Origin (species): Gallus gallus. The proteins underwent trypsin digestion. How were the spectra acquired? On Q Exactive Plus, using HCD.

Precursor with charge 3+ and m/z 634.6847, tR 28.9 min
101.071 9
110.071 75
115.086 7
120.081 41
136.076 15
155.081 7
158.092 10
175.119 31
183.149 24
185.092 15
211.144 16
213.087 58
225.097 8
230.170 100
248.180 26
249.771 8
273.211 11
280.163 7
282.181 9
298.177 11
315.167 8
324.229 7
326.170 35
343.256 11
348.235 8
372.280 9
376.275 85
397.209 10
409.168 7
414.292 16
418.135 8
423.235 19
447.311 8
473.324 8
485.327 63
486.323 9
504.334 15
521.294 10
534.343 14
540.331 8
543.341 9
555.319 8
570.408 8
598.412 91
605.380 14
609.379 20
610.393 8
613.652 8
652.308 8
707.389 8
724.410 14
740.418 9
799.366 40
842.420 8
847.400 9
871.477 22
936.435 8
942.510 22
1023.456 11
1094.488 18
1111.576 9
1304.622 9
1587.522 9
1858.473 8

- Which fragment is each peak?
  y1 = 175.119 | y3 = 423.235 | y5 = 652.308 | y6 = 799.366 | y7 = 936.435 | y8 = 1023.456 | y9 = 1094.488 | y11 = 1304.622 | b1 = 343.256 | b2 = 414.292 | b3 = 485.327 | b4 = 598.412 | b12^2+ = 740.418 | y1-NH3 = 158.092 | b9-H2O^2+ = 543.341 | internal AIP = 282.181 | internal IPI = 324.229 | imm. H = 110.071 | imm. F = 120.081 | cleaved tag = 230.170

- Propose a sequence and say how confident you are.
  1. (tmt)-LAAIPIASHFNDTFR (0.99)

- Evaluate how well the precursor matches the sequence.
  m/z (calc) = 634.6860; error = -2.1 ppm.

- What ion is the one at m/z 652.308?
  The peak at m/z 652.308 comes from y5, that is, the last 5 residues (NDTFR), charge 1+.